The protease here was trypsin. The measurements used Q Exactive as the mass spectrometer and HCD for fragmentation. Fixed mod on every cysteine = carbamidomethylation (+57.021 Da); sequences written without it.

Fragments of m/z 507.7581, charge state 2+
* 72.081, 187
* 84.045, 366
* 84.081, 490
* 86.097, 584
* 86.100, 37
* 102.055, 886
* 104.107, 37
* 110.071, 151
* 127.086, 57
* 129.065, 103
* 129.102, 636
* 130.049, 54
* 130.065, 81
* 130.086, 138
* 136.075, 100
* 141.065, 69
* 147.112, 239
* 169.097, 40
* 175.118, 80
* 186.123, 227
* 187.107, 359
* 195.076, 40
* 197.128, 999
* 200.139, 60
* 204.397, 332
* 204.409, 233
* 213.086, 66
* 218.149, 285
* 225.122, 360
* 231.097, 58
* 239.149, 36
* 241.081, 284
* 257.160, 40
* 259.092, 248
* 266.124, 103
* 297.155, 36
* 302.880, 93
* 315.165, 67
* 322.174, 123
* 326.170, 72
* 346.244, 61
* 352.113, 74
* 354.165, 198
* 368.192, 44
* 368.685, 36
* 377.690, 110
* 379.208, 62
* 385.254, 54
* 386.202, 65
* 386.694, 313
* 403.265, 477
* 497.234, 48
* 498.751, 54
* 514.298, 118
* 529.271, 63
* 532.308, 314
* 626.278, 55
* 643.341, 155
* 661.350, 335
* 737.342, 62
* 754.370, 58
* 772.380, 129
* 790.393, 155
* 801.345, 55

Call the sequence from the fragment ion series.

The precursor ion (m/z 507.7581, charge 2+) has a neutral mass of 1013.502 Da.

y series, C-terminal residue first, counted from water plus a proton (19.018):
y1 147.112: +128.094 = K
y2 218.149: +71.037 = A
y3 346.244: +128.095 = K
y4 403.265: +57.021 = G
y5 532.308: +129.043 = E
y6 661.350: +129.042 = E
y7 790.393: +129.043 = E
The gap from the last y ion to the whole peptide (MH+) is 224.12, which corresponds to an unassigned stretch

b ladder, starting at 1.007 for a proton, read from the N-terminus:
b(n) 225.122: +224.115 = an unassigned stretch
b(n) 354.165: +129.043 = E

So far the sequence reads [gap 224.115]EEEGKAK, with masses in place of the unread parts.

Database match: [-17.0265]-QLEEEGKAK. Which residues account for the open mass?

[-17.0265]-QL weighs 224.116, for the gap of 224.115.
Its calculated mass is 1013.503 Da, and the precursor gives 1013.502.

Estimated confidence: 99%
Peak labels:
- y1, 147.112
- y2, 218.149
- y3, 346.244
- y4, 403.265
- y5, 532.308
- y6, 661.350
- y7, 790.393
- b2, 225.122
- b3, 354.165
- y1-H2O, 129.102
- y1-NH3, 130.086
- y2-H2O, 200.139
- y4-H2O, 385.254
- y5-H2O, 514.298
- y6-H2O, 643.341
- y6-H2O++, 322.174
- y7-H2O, 772.380
- y7-H2O++, 386.694
- a1, 84.045
- a2, 197.128
- a3, 326.170
- precursor-H2O++, 498.751
- int(GK), 186.123
- int(EE-CO), 231.097
- int(EE-H2O), 241.081
- int(GKA), 257.160
- int(EE), 259.092
- int(EGK-H2O), 297.155
- int(EGK), 315.165
- int(EGKA), 386.202
- K-NH3 immonium, 84.081
- L/I immonium, 86.097
- E immonium, 102.055